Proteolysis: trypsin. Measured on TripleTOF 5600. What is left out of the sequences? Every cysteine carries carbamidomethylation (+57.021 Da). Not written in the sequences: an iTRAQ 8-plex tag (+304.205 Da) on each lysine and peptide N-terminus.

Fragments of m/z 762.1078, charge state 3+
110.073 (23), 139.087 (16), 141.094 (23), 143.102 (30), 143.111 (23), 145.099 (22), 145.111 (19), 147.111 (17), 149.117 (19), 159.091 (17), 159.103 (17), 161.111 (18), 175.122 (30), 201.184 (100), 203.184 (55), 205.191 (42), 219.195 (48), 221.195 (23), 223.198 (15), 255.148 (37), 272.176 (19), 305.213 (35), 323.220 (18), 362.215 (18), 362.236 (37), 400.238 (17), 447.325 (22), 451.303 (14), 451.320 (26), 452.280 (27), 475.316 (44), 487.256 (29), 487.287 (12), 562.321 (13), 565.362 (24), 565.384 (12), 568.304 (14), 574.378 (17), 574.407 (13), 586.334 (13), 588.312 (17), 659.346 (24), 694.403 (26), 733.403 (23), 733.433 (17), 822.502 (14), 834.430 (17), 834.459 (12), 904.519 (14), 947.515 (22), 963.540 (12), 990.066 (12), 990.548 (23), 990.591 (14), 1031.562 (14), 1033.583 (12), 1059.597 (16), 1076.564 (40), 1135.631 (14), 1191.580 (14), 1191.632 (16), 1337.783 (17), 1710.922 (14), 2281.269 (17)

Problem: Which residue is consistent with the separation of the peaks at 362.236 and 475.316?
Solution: Delta = 113.080; match: leucine or isoleucine (L/I) (residue mass 113.084).

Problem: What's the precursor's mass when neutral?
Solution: Applying (m/z − 1.00728) × 3 yields 2283.302 Da.

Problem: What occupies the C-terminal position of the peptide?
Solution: Arginine (R)

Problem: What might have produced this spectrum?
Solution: GIVSKDELTFVSGAPR [0.99]

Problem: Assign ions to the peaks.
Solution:
175.122	y1
272.176	y2
400.238	y4
487.256	y5
586.334	y6
733.403	y7
834.459	y8
947.515	y9
1076.564	y10
1191.580	y11
1710.922	y13
362.236	b1
475.316	b2
574.378	b3
1337.783	b7
255.148	y2-NH3
447.325	a2
305.213	cleaved tag

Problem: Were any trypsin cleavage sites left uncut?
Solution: n = 1; after K5.